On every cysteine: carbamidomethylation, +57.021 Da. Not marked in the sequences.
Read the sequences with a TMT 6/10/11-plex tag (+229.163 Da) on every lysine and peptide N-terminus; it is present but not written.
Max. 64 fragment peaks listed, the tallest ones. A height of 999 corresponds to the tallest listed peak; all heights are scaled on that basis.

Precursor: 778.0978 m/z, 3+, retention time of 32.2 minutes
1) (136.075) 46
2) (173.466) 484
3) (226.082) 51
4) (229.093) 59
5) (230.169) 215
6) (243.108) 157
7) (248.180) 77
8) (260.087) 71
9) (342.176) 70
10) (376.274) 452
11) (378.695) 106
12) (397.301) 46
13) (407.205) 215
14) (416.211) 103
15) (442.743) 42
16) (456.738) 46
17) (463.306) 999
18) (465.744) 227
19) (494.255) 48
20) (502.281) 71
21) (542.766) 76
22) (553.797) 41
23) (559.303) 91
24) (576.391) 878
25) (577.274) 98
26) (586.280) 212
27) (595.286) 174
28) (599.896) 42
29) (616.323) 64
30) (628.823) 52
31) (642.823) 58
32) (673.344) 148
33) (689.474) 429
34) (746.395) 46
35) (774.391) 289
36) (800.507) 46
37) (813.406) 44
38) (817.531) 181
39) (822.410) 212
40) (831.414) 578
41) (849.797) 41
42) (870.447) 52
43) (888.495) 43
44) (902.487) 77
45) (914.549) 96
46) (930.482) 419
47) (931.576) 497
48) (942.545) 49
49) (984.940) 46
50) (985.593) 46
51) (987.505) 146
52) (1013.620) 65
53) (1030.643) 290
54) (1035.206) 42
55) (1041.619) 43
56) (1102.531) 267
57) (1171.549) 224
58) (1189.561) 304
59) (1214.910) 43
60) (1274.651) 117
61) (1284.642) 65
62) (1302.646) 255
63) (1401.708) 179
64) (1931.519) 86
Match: GSGAGGGTGVGDSIVNQLLSK
Posterior probability: 99%
Runners-up: none
Modifications: only the fixed ones
Formula: C93[13C]8H172N26[15N]2O34
Error: -3.6 ppm
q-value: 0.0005
Organism: Chaetomium thermophilum
Matched peaks:
230.169,intact tag
243.108,internal-NQ
260.087,internal-GDS
342.176,internal-VNQ
376.274,y1
463.306,y2
502.281,b4
559.303,b5
576.391,y3
616.323,b6
673.344,b7
689.474,y4
746.395,a8
774.391,b8
800.507,y5-17
813.406,b9-18
817.531,y5
831.414,b9
902.487,a10
914.549,y6-17
930.482,b10
931.576,y6
987.505,b11
1013.620,y7-17
1030.643,y7
1102.531,b12
1171.549,b13-18
1189.561,b13
1274.651,a14
1284.642,b14-18
1302.646,b14
1401.708,b15

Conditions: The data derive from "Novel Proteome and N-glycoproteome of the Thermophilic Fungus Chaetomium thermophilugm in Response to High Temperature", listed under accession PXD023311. Sample organism: Thermochaetoides thermophila. Experimental condition: strain: CGMCC 3.17990; material: mycelium; medium: CCM medium; time: 3 days growth; temperature: 30, 50 and 55 °C mixed in one TMT set; fraction: 16. Enzyme: trypsin. Fragmentation by HCD; spectra measured on Q Exactive Plus.